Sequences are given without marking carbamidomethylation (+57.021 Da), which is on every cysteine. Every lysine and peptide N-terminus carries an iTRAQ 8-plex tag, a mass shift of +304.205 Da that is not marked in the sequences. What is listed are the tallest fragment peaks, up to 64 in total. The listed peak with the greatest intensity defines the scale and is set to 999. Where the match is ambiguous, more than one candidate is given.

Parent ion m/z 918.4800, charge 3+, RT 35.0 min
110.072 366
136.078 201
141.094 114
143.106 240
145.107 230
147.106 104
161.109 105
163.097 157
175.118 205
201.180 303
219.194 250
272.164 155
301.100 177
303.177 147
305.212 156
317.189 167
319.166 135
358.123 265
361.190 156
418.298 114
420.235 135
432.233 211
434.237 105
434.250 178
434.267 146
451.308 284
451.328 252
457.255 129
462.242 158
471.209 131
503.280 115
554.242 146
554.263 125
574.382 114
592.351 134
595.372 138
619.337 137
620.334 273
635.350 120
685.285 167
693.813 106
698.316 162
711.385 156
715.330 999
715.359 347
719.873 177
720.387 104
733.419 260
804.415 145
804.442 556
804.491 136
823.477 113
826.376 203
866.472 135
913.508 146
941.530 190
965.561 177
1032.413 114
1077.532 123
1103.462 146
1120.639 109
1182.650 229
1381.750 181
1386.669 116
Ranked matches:
1. EWIAHLQAGAGIVADSDPADEQR (confidence 99%)
Elemental formula: C112[13C]7H185N34[15N]O40; Calculated monoisotopic mass: 2752.3723 Da; Precursor error: +16.6 ppm; Matched intensity: 37%; Cleavages seen: 12 of 22; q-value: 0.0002; Measured neutral mass: 2752.418 Da
Peak identities: 110.072 immonium H, 175.118 y1, 303.177 y2, 305.212 whole tag, 434.250 b1, 592.351 a2, 620.334 b2, 698.316 y6-NH3, 711.385 b11-NH3^2, 715.330 y6, 733.419 b3, 804.442 b4, 941.530 b5, 1032.413 y9, 1103.462 y10, 1182.650 b7, 1381.750 b10

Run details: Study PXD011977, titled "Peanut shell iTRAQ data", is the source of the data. Sample: Arachis hypogaea. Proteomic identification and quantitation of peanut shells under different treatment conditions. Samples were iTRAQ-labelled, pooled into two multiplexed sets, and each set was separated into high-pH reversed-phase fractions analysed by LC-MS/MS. Sample details: run type: fraction series; material: shell; extract: high-pH reversed-phase peptide fraction; itraq channels: mixed treatment conditions. Digested with trypsin. The peptides were measured on TripleTOF 5600.